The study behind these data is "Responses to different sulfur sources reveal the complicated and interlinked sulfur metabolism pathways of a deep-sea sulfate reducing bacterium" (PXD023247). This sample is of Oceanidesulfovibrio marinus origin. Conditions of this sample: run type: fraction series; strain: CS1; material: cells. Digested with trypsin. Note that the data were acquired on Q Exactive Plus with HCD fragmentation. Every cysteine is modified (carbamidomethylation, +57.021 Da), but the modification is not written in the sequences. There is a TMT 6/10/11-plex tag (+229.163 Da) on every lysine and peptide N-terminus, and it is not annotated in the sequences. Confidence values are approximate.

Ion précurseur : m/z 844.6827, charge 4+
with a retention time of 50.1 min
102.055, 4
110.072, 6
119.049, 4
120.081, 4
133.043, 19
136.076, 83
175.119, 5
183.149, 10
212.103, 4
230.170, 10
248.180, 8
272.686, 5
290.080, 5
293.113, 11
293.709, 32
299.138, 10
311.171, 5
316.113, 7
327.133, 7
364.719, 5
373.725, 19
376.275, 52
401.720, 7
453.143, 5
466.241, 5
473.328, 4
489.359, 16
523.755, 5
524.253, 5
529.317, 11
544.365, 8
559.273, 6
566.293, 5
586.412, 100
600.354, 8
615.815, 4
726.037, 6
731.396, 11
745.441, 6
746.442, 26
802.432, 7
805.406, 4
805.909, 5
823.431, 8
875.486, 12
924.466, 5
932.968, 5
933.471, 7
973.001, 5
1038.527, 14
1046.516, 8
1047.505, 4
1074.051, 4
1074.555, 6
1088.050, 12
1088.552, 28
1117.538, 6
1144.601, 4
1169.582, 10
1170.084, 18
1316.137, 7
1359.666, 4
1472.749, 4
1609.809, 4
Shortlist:
1) ALDAMAEDAIEIHPGTPNVYYECPIK (99%)
Explained intensity: 78%; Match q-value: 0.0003
Fragment matches: 102.06 imm(E), 110.07 imm(H), 133.04 imm(C(cam)), 136.08 imm(Y), 212.10 internal PN, 230.17 tag ion, 290.08 internal EC, 293.11 internal YE, 293.71 y3^2+, 299.14 internal YY-CO, 311.17 internal PNV, 316.11 internal AED, 327.13 internal YY, 373.73 y4^2+, 376.28 y1, 453.14 internal YEC, 489.36 y2, 529.32 b3, 566.29 internal PGTPNV, 586.41 y3, 600.35 b4, 731.40 b5, 746.44 y4, 802.43 b6, 805.41 b13^2+, 805.91 b13^2+ isotope, 875.49 y5, 932.97 b16^2+, 933.47 b16^2+ isotope, 1088.05 b19^2+, 1088.55 b19^2+ isotope, 1117.54 b9, 1169.58 b20^2+, 1170.08 b20^2+ isotope, 1359.67 b11, 1472.75 b12, 1609.81 b13